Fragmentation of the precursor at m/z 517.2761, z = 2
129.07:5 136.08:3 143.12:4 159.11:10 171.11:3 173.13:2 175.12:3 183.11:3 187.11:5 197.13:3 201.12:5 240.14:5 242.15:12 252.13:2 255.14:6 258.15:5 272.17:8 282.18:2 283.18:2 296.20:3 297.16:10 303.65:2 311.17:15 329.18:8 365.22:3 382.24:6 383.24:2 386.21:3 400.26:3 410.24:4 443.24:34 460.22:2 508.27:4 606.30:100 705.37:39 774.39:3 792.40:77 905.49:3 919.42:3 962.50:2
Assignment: AGLSVYGNPR, confident
Mods: none
Formula: C45H72N14O14
Mass error: +2.3 ppm
Bonds covered: 9 of 9
Organism: Rattus norvegicus
Neutral mass: 1032.538 Da
Labelled peaks: 175.12 y1 +R, 272.17 y2 +P, 386.21 y3 +N, 443.24 y4 +G, 606.30 y5 +Y, 303.65 y5^2, 705.37 y6 +V, 792.40 y7 +S, 905.49 y8 +L, 962.50 y9 +G, 129.07 b2 +AG, 242.15 b3 +L, 329.18 b4 +S, 255.14 y2-17, 774.39 y7-18, 311.17 b4-18, 410.24 b5-18, 508.27 precursor-18^2, 143.12 GL-28 internal, 159.11 SV-28 internal, 171.11 GL internal, 173.13 LS-28 internal, 183.11 LS-18 internal, 187.11 SV internal, 201.12 LS internal, 240.14 GLS-18 internal, 258.15 GLS internal, 136.08 immonium Y

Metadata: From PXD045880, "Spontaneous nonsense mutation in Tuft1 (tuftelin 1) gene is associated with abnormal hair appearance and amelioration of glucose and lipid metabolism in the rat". Source organism: Rattus norvegicus. Experimental condition: strain: BXH6 recombinant inbred; material: liver; genotype: wild type. enzyme=trypsin. MS instrument: Orbitrap Exploris 480 | fragmentation: HCD.